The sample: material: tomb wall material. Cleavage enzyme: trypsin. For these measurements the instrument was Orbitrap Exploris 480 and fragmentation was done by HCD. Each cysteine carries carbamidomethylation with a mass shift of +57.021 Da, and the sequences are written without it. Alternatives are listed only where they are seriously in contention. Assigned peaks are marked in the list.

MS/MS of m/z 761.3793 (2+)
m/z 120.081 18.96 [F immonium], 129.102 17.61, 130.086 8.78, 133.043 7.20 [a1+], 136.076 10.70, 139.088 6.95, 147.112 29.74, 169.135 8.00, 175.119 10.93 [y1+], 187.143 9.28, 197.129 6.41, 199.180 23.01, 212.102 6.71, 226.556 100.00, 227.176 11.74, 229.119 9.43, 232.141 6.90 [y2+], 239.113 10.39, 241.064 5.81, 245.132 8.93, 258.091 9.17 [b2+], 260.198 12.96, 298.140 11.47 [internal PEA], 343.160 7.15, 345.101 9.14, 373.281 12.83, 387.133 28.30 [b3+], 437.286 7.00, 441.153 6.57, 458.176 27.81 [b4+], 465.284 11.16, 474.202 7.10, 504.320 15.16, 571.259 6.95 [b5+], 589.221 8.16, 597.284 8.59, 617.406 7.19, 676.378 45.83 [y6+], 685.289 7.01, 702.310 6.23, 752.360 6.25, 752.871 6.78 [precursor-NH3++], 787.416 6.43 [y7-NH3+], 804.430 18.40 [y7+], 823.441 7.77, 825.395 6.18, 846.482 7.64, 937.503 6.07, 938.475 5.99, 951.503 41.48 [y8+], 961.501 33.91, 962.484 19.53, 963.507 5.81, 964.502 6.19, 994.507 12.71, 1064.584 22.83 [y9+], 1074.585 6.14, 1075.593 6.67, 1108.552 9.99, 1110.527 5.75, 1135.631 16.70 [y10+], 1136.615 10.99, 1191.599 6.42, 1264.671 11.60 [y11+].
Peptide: CPEALFQPSFLGR, 0.99
Elemental formula: C69H104N18O19S
Calculated mass: 1520.7446 Da
Explained intensity: 35%
Backbone bonds with an ion: 8 of 12
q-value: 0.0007
Order not shown by the fragments: C1-P2, P8-L11
Looks chimeric with: IITHPNFNGNTLDNDIMLIK (3+, m/z 761.73): 147.112 = y1+, 227.176 = b2+, 260.198 = y2+, 373.281 = y3+, 465.284 = b4+, 504.320 = y4+, 617.406 = y5+, 846.482 = y7+, 961.501 = y8+, 994.507 = b9+, 1074.585 = y9+, 1108.552 = b10+